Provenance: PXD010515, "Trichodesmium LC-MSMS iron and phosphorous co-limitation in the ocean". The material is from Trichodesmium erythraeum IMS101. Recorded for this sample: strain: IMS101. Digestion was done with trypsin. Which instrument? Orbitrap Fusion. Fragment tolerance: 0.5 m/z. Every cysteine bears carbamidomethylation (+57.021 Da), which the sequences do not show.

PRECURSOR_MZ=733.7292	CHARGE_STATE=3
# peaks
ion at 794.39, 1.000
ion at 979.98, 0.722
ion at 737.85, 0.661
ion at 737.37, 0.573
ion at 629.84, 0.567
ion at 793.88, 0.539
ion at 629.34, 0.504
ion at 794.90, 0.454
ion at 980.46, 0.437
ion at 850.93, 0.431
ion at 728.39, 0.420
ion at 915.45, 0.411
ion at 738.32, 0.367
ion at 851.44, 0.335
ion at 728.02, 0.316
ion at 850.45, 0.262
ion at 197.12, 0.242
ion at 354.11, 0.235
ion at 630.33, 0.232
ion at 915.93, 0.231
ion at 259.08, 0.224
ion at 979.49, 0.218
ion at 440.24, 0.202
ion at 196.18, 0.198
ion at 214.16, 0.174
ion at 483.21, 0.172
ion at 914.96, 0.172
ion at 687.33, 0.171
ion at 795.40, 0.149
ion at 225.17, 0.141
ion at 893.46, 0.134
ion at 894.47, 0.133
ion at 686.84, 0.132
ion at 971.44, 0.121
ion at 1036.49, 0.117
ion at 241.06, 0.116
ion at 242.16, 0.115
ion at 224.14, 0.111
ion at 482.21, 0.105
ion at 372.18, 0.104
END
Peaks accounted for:
- 440.24: y4
- 629.84: y11++
- 687.33: y12++
- 737.85: y13++
- 794.39: y14++
- 850.93: y15++
- 915.45: y16++
- 979.98: y17++
- 1036.49: y18++
- 893.46: y8-NH3
- 224.14: b2-H2O
- 225.17: b2-NH3
- 354.11: b3-NH3
- 482.21: b4-H2O
- 483.21: b4-NH3
- 214.16: a2
- 728.02: p-H2O+++
Possible sequences: {"QLEELLTDFTVVSQRPAPR": "99%"}
Mods: none
Error: -1.7 ppm
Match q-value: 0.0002
Source protein: RuBisCO accumulation factor 1 (raf1, Q10XM9)
Location: 200-218
Taxon: Trichodesmium erythraeum